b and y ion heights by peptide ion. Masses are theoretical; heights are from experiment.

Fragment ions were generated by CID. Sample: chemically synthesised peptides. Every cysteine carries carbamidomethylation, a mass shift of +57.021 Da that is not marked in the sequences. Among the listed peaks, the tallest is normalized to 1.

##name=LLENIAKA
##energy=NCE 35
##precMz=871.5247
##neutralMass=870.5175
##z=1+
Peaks
289.187 = 0.07 (y3)
356.218 = 0.06 (b3)
402.271 = 0.09 (y4)
470.261 = 0.57 (b4)
516.314 = 0.45 (y5)
583.345 = 1.00 (b5)
645.357 = 0.27 (y6)
654.382 = 0.94 (b6)
758.441 = 0.05 (y7)
782.477 = 0.54 (b7)

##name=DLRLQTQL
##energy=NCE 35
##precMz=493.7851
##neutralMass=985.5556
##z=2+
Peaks
229.118 = 0.04 (b2)
260.160 = 0.08 (y2)
313.685 = 0.02 (b5^2)
361.208 = 0.34 (y3)
364.208 = 0.07 (b6^2)
379.730 = 0.05 (y6^2)
385.219 = 0.18 (b3)
428.238 = 1.00 (b7^2)
436.272 = 0.10 (y7^2)
498.303 = 0.02 (b4)
602.351 = 0.18 (y5)
626.362 = 0.55 (b5)
727.410 = 0.22 (b6)
758.452 = 0.10 (y6)
855.468 = 0.22 (b7)

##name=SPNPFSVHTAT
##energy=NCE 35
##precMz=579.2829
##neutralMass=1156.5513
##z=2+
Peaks
185.092 = 0.16 (b2)
292.150 = 0.03 (y3)
299.135 = 0.07 (b3)
381.693 = 0.04 (y7^2)
396.188 = 0.03 (b4)
429.209 = 0.33 (y4)
430.219 = 0.18 (y8^2)
433.711 = 0.09 (b8^2)
484.235 = 0.42 (b9^2)
487.241 = 0.62 (y9^2)
519.754 = 1.00 (b10^2)
528.278 = 0.13 (y5)
535.767 = 0.22 (y10^2)
543.256 = 0.13 (b5)
615.310 = 0.18 (y6)
630.288 = 0.04 (b6)
729.357 = 0.21 (b7)
762.378 = 0.10 (y7)
859.431 = 0.87 (y8)
866.416 = 0.16 (b8)
967.463 = 0.03 (b9)
973.474 = 0.18 (y9)
1038.500 = 0.07 (b10)

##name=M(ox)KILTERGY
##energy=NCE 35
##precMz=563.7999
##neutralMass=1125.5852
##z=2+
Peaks
239.103 = 0.02 (y2)
276.138 = 0.21 (b2)
389.222 = 0.48 (b3)
395.204 = 0.09 (y3)
426.235 = 0.02 (y7^2)
444.752 = 0.09 (b7^2)
473.263 = 0.15 (b8^2)
490.282 = 0.16 (y8^2)
502.306 = 0.15 (b4)
524.246 = 0.14 (y4)
603.353 = 0.04 (b5)
625.294 = 0.27 (y5)
732.396 = 0.04 (b6)
738.378 = 1.00 (y6)
851.462 = 0.60 (y7)
979.557 = 0.01 (y8)

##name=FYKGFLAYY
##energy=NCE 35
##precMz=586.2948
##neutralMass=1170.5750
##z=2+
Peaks
182.081 = 0.14 (y1)
311.139 = 0.08 (b2)
345.145 = 0.45 (y2)
414.226 = 0.03 (b7^2)
416.182 = 0.21 (y3)
439.234 = 0.09 (b3)
496.255 = 0.57 (b4)
512.761 = 0.33 (y8^2)
529.266 = 0.18 (y4)
643.324 = 0.16 (b5)
676.334 = 0.01 (y5)
733.356 = 0.07 (y6)
756.408 = 0.34 (b6)
827.445 = 0.92 (b7)
861.451 = 0.25 (y7)
990.508 = 1.00 (b8)
1024.514 = 0.22 (y8)

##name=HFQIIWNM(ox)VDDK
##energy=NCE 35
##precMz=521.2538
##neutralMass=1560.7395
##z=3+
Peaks
207.100 = 0.01 (b3^2)
262.140 = 0.14 (y2)
263.642 = 0.05 (b4^2)
285.135 = 0.06 (b2)
312.139 = 0.04 (y5^2)
320.184 = 0.60 (b5^2)
369.160 = 0.17 (y6^2)
377.167 = 0.15 (y3)
413.193 = 0.48 (b3)
462.200 = 1.00 (y7^2)
470.245 = 0.06 (b7^2)
476.235 = 0.28 (y4)
526.277 = 0.61 (b4)
543.763 = 0.30 (b8^2)
575.284 = 0.01 (y9^2)
593.297 = 0.20 (b9^2)
623.271 = 0.13 (y5)
639.361 = 0.85 (b5)
650.811 = 0.13 (b10^2)
708.324 = 0.07 (b11^2)
712.848 = 0.01 (y11^2)
737.313 = 0.45 (y6)
825.441 = 0.12 (b6)
923.393 = 0.85 (y7)
939.484 = 0.02 (b7)
1036.477 = 0.01 (y8)

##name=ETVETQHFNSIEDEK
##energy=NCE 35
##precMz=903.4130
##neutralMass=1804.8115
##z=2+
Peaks
276.155 = 0.16 (y2)
391.182 = 0.16 (y3)
413.190 = 0.02 (b7^2)
459.209 = 0.05 (b4)
520.225 = 0.20 (y4)
559.759 = 0.07 (y9^2)
560.256 = 0.05 (b5)
587.262 = 0.02 (b10^2)
623.789 = 0.05 (y10^2)
633.309 = 0.11 (y5)
643.804 = 0.02 (b11^2)
674.312 = 0.20 (y11^2)
688.315 = 0.02 (b6)
720.341 = 0.23 (y6)
738.834 = 0.30 (y12^2)
788.368 = 0.41 (y13^2)
825.374 = 0.25 (b7)
830.360 = 0.11 (b14^2)
834.384 = 0.43 (y7)
838.892 = 0.18 (y14^2)
972.442 = 0.25 (b8)
981.452 = 0.64 (y8)
1086.485 = 0.20 (b9)
1118.511 = 1.00 (y9)
1173.517 = 0.09 (b10)
1246.570 = 0.18 (y10)
1286.601 = 0.18 (b11)
1347.618 = 0.32 (y11)
1415.644 = 0.25 (b12)
1476.660 = 0.07 (y12)
1530.671 = 0.68 (b13)
1659.713 = 0.16 (b14)

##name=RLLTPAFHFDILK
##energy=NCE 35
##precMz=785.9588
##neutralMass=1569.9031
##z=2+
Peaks
260.197 = 0.02 (y2)
373.281 = 0.05 (y3)
383.277 = 0.01 (b3)
400.245 = 0.02 (b7^2)
468.774 = 0.10 (b8^2)
484.324 = 0.04 (b4)
488.308 = 0.03 (y4)
542.309 = 0.07 (b9^2)
599.822 = 1.00 (b10^2)
635.376 = 0.06 (y5)
651.366 = 0.01 (y11^2)
652.414 = 0.05 (b6)
656.364 = 0.62 (b11^2)
712.906 = 0.28 (b12^2)
772.435 = 0.05 (y6)
799.482 = 0.11 (b7)
919.504 = 0.03 (y7)
936.541 = 0.08 (b8)
990.541 = 0.01 (y8)
1083.610 = 0.05 (b9)
1087.594 = 0.05 (y9)
1188.641 = 0.01 (y10)
1198.637 = 0.15 (b10)
1311.721 = 0.05 (b11)
1414.809 = 0.01 (y12)
1424.805 = 0.03 (b12)

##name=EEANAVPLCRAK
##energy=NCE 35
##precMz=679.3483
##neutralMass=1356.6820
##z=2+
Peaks
330.130 = 0.02 (b3)
374.251 = 0.01 (y3)
422.247 = 0.02 (y7^2)
515.210 = 0.08 (b5)
534.282 = 0.03 (y4)
550.306 = 0.16 (y10^2)
570.777 = 0.01 (b10^2)
606.296 = 0.02 (b11^2)
614.278 = 0.11 (b6)
647.366 = 0.02 (y5)
744.419 = 1.00 (y6)
843.487 = 0.13 (y7)
914.524 = 0.05 (y8)
1028.567 = 0.02 (y9)
1211.584 = 0.02 (b11)

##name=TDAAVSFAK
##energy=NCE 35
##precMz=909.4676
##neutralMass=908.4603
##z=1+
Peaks
288.119 = 0.05 (b3)
359.156 = 0.08 (b4)
365.218 = 0.14 (y3)
452.250 = 0.48 (y4)
458.225 = 0.10 (b5)
545.257 = 0.04 (b6)
551.319 = 0.15 (y5)
622.356 = 0.10 (y6)
692.325 = 0.10 (b7)
693.393 = 1.00 (y7)
763.362 = 0.12 (b8)
808.420 = 0.02 (y8)